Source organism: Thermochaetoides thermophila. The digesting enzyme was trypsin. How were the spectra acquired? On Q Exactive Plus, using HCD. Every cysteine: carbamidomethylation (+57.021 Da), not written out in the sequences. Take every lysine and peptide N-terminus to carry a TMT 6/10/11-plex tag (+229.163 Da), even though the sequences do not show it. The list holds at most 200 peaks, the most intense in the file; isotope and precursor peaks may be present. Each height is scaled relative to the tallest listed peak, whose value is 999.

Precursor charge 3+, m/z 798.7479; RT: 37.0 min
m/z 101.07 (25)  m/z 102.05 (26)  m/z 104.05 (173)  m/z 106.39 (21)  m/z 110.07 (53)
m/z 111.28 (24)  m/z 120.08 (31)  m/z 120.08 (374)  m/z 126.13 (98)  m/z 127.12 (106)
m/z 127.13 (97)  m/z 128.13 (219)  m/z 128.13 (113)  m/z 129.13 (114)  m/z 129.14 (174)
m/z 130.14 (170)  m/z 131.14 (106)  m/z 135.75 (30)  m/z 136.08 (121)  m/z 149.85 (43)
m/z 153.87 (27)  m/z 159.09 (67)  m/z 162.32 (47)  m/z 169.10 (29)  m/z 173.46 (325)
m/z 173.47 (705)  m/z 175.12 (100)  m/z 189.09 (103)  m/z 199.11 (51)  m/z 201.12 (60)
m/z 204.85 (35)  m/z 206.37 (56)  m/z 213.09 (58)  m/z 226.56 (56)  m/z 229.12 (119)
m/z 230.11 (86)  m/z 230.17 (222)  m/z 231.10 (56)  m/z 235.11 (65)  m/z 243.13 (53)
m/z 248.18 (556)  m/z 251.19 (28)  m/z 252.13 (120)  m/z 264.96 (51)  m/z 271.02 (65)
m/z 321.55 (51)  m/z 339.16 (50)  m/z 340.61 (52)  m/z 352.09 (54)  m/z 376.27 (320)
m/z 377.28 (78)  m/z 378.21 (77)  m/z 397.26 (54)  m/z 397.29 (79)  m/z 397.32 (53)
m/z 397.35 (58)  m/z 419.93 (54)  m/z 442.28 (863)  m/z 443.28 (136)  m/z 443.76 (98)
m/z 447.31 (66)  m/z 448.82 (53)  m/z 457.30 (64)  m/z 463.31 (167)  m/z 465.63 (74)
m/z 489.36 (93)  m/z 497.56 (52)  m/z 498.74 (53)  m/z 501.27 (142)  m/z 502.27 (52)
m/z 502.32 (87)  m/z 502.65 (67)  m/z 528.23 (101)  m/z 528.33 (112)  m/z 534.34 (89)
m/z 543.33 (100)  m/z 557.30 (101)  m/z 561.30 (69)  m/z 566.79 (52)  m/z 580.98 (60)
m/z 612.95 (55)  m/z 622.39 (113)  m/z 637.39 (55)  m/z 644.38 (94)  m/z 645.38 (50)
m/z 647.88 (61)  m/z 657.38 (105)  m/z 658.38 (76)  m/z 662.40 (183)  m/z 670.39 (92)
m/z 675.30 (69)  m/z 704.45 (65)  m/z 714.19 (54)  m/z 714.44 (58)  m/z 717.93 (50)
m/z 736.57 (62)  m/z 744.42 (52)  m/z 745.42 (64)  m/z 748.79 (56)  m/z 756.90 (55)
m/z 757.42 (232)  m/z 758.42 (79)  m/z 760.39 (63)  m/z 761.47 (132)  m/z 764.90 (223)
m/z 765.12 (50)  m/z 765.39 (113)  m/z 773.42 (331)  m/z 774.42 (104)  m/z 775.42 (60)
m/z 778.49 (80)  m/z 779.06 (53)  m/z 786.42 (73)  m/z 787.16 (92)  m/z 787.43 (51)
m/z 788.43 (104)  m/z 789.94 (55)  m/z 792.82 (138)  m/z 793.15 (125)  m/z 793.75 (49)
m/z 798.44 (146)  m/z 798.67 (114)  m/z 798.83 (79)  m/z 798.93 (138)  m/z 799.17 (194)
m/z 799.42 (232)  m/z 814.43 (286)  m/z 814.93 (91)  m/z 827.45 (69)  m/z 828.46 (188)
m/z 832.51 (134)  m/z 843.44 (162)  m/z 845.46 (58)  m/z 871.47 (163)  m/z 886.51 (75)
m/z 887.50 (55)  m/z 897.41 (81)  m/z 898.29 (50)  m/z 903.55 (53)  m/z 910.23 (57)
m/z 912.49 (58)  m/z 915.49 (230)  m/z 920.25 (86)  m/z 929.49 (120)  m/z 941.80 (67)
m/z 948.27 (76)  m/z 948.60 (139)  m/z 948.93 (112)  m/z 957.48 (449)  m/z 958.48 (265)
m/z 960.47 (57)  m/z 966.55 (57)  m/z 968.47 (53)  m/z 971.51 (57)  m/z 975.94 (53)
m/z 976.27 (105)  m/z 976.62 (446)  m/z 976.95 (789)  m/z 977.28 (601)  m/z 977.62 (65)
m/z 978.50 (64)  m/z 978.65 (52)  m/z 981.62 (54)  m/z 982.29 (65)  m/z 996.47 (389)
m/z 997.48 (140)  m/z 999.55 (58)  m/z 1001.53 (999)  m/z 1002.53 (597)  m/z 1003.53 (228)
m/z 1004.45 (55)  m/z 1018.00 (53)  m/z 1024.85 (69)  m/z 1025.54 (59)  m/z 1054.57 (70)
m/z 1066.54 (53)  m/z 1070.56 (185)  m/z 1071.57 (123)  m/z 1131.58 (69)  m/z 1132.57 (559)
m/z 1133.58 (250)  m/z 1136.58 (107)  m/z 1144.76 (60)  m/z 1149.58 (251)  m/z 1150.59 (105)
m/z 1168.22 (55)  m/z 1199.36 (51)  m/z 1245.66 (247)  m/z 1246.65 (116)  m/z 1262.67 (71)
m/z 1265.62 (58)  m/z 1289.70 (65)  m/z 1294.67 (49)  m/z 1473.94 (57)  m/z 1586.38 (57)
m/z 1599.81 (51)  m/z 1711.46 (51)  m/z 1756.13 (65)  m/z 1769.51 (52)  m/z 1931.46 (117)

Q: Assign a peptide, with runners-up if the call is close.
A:
* ALETELDMLFSSASIDPAVR 99%

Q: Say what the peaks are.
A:
y1	175.12
y4	442.28
y5	557.30
y6	670.39
y7	757.42
y8	828.46
y9	915.49
y11	1149.58
y12	1262.67
b3	543.33
b4	644.38
b5	773.42
b6	886.51
b7	1001.53
b8	1132.57
b9	1245.66
y11-H2O	1131.58
y11-NH3^2	566.79
a5	745.42
E immonium	102.05
M immonium	104.05
F immonium	120.08
cleaved tag	230.17
reporter	126.13
reporter	127.12
reporter	127.13
reporter	128.13
reporter	128.13
reporter	129.13
reporter	129.14
reporter	130.14
reporter	131.14
y4 M+1	443.28
y7 M+1	758.42
b5 M+1	774.42
b5 M+2	775.42
b8 M+1	1133.58
y11 M+1	1150.59

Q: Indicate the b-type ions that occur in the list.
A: b3, b4, b5, b6, b7, b8 and b9.

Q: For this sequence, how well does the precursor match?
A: Calculation gives m/z 798.7523, hence an error of -5.5 ppm.

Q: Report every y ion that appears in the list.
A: y1, y4, y5, y6, y7, y8, y9, y11 and y12.